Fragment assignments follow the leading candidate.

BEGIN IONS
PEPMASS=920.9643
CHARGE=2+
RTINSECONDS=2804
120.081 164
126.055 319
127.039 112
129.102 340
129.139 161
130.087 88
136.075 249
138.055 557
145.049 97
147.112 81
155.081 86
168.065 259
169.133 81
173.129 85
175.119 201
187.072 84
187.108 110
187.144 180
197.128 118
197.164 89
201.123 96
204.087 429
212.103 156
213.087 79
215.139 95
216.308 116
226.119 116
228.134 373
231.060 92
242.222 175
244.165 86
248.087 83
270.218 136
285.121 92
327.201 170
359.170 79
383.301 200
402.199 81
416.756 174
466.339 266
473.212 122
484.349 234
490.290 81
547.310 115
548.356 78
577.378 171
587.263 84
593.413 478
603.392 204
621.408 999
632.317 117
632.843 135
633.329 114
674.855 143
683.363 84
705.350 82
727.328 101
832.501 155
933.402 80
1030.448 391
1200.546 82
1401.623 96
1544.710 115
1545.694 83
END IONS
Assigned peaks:
175.119 → y1
228.134 → b2
327.201 → b3
632.317 → y5
1200.546 → y11
1401.623 → y14
Match: VQVISGGPSPGTEPSSWR [0.90]
Elemental formula: C80H125N23O27
Backbone bonds with an ion: 6 of 17
Order taken from the database: V1-Q2, S5-G7, P8-E13, P14-W17

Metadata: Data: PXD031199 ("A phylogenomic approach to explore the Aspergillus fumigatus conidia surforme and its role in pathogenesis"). The sample: material: conidial surface peptides (trypsin shaving); medium: potato dextrose agar. Enzyme used for proteolysis: trypsin. Measured on Q Exactive HF.